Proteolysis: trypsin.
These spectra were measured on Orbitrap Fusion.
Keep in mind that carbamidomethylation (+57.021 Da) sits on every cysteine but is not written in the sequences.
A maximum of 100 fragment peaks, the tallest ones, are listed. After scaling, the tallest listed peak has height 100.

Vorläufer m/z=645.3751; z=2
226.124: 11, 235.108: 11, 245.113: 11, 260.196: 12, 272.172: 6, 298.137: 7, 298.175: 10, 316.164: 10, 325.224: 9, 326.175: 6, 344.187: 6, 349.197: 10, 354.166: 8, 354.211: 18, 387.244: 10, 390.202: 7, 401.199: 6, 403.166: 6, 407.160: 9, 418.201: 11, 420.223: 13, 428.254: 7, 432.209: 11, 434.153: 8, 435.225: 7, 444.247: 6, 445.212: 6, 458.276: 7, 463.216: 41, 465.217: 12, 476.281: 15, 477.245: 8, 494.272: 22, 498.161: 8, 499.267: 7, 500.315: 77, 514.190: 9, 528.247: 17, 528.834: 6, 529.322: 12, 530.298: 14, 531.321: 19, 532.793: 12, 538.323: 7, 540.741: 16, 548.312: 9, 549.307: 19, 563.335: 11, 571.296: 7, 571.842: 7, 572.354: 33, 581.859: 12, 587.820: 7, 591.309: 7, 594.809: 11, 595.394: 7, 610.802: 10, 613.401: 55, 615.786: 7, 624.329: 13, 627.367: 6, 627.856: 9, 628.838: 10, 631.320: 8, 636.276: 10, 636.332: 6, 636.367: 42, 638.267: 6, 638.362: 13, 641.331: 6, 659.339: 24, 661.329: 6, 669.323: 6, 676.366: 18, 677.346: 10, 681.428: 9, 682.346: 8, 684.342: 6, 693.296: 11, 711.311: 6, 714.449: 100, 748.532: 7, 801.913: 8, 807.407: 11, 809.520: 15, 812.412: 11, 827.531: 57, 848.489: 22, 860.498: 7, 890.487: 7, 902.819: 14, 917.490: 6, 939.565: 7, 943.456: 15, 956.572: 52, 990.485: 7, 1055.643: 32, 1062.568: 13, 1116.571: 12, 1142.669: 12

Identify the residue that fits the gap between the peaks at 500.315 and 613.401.
The separation is 113.086, consistent with leucine or isoleucine (L/I) at residue mass 113.084.

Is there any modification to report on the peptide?
No, nothing to report.

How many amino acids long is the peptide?
Number of residues: 11.

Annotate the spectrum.
235.108 b2+, 316.164 b3-H2O+, 354.211 internal PQK, 435.225 a4+, 463.216 b4+, 500.315 y4+, 571.842 y10++, 613.401 y5+, 636.367 precursor-H2O++, 659.339 b6-H2O+, 677.346 b6+, 714.449 y6+, 809.520 y7-H2O+, 827.531 y7+, 956.572 y8+, 1055.643 y9+, 1142.669 y10+

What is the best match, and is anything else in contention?
FSVELTLPQKK (0.99)

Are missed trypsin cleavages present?
1, located after K10.

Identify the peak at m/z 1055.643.
m/z 1055.643 represents y9+, namely the last 9 residues (VELTLPQKK), charge 1+.

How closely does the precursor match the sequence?
Calc. m/z 645.3768, error -2.7 ppm.

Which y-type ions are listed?
y4, y5, y6, y7, y8, y9 and y10.